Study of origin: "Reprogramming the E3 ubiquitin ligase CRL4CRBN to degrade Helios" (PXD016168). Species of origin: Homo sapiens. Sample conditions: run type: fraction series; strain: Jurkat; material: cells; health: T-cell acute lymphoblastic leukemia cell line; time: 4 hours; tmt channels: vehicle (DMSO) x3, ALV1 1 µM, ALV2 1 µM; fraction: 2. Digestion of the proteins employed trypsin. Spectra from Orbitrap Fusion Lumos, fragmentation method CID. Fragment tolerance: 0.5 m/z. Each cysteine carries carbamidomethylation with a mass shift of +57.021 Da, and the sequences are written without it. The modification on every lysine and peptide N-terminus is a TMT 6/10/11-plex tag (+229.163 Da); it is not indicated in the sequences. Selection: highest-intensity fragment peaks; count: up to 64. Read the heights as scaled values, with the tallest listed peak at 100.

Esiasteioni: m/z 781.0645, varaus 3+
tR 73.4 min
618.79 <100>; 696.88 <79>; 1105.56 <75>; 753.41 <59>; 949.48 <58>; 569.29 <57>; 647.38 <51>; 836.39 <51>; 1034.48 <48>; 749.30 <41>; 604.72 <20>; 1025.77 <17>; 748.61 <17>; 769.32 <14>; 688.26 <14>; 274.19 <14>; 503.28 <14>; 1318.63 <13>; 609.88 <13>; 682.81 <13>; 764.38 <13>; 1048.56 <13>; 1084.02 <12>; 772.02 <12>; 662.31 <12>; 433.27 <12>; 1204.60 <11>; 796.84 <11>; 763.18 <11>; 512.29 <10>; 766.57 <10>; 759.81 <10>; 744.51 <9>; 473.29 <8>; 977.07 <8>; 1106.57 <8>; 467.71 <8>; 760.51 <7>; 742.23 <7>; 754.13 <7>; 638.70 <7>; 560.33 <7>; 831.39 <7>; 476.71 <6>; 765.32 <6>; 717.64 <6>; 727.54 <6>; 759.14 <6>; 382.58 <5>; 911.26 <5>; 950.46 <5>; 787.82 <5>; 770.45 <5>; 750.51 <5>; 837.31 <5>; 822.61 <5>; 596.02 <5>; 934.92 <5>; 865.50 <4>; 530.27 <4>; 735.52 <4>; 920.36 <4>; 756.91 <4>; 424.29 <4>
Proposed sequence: NEGPHTSANVGVLSSCLDVR - secure, 99%
Theoretical neutral mass: 2340.1695 Da; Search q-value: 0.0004; Organism: Homo sapiens
Labelled peaks:
618.79 <100> = b10^2; 696.88 <79> = b12^2; 1105.56 <75> = y10; 753.41 <59> = b13^2; 949.48 <58> = y8; 569.29 <57> = b9^2; 647.38 <51> = b11^2; 836.39 <51> = y7; 1034.48 <48> = b18^2; 749.30 <41> = y6; 604.72 <20> = y17^3; 1025.77 <17> = b18-18^2; 748.61 <17> = n/a; 769.32 <14> = n/a; 688.26 <14> = n/a; 274.19 <14> = y2; 503.28 <14> = n/a; 1318.63 <13> = y12; 609.88 <13> = b10-18^2; 682.81 <13> = n/a; 764.38 <13> = b5; 1048.56 <13> = y9; 1084.02 <12> = b19^2; 772.02 <12> = n/a; 662.31 <12> = y5; 433.27 <12> = b6^2; 1204.60 <11> = y11; 796.84 <11> = b14^2; 763.18 <11> = n/a; 512.29 <10> = b3-18 or b8^2; 766.57 <10> = n/a; 759.81 <10> = n/a; 744.51 <9> = b13-18^2; 473.29 <8> = b2; 977.07 <8> = b17^2; 1106.57 <8> = y10 M+1; 467.71 <8> = n/a; 760.51 <7> = n/a; 742.23 <7> = n/a; 754.13 <7> = n/a; 638.70 <7> = n/a; 560.33 <7> = n/a; 831.39 <7> = b15-18^2; 476.71 <6> = b7^2; 765.32 <6> = b5 M+1; 717.64 <6> = n/a; 727.54 <6> = n/a; 759.14 <6> = n/a; 382.58 <5> = n/a; 911.26 <5> = n/a; 950.46 <5> = y8 M+1; 787.82 <5> = n/a; 770.45 <5> = n/a; 750.51 <5> = n/a; 837.31 <5> = y7 M+1; 822.61 <5> = n/a; 596.02 <5> = n/a; 934.92 <5> = y18^2; 865.50 <4> = b6; 530.27 <4> = b3; 735.52 <4> = n/a; 920.36 <4> = b16^2; 756.91 <4> = n/a; 424.29 <4> = n/a